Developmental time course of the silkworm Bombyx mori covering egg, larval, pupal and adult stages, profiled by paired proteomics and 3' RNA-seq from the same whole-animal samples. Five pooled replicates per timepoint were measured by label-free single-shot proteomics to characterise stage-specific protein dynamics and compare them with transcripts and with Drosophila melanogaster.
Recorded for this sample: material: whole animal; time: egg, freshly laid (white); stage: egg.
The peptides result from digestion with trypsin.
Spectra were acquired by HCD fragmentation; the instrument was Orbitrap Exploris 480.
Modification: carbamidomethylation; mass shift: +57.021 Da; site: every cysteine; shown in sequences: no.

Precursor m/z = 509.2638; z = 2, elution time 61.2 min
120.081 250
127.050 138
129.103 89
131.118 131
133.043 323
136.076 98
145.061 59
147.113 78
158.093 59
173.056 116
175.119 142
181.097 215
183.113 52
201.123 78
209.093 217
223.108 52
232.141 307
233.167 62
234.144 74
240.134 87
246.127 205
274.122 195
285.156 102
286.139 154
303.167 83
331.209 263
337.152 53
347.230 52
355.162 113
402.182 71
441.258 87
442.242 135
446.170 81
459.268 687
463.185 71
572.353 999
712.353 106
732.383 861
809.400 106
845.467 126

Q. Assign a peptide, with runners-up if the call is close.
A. GDLCIQVGR
Confidence: very high
Alternatives: none

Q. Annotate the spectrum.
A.
* 133.04 = immonium C(cam)
* 145.06 = a_2
* 158.09 = y_1-NH3
* 173.06 = b_2
* 175.12 = y_1
* 232.14 = y_2
* 246.13 = int(LC-CO)
* 274.12 = int(LC)
* 285.16 = int(QVG)
* 286.14 = b_3
* 331.21 = y_3
* 402.18 = int(CIQ)
* 441.26 = y_4-H2O
* 442.24 = y_4-NH3
* 446.17 = b_4
* 459.27 = y_4
* 572.35 = y_5
* 732.38 = y_6
* 845.47 = y_7

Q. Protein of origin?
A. Nucleoside diphosphate kinase (100101186, Q1HPI5), residues 108 to 116.

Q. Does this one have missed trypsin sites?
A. Zero.

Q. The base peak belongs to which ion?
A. The peak at m/z 572.353 is assigned to y_5, which represents the last 5 residues (IQVGR), charge 1+.